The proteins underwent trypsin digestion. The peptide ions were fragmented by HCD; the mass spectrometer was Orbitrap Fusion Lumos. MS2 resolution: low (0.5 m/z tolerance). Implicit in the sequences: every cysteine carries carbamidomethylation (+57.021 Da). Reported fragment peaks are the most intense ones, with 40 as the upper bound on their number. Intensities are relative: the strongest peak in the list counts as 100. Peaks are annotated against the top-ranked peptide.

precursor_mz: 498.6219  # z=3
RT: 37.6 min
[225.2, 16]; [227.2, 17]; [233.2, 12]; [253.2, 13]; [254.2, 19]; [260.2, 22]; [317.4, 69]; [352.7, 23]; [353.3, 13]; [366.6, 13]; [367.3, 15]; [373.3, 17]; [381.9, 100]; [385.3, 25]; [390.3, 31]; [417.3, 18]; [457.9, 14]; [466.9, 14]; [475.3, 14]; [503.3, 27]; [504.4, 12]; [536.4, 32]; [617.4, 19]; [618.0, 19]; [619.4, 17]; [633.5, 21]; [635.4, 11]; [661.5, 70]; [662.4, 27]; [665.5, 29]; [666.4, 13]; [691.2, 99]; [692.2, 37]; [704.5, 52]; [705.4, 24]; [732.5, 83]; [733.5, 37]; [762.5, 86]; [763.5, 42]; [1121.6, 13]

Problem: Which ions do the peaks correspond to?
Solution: 381.9 -> y6^2, 691.2 -> y11^2, 762.5 -> y6, 732.5 -> b6, 661.5 -> b5, 763.5 -> y6+i, 733.5 -> b6+i, 536.4 -> y4, 665.5 -> y5, 662.4 -> b5+i, 260.2 -> y2, 618.0 -> b10^2, 617.4 -> y10^2, 417.3 -> b3 or y7^2, 373.3 -> y3, 1121.6 -> b9, 366.6 -> b6^2, 666.4 -> y5+i, 233.2 -> a2

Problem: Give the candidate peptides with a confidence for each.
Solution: {"LFRPFAPEYLLK": "almost certain, 99%"}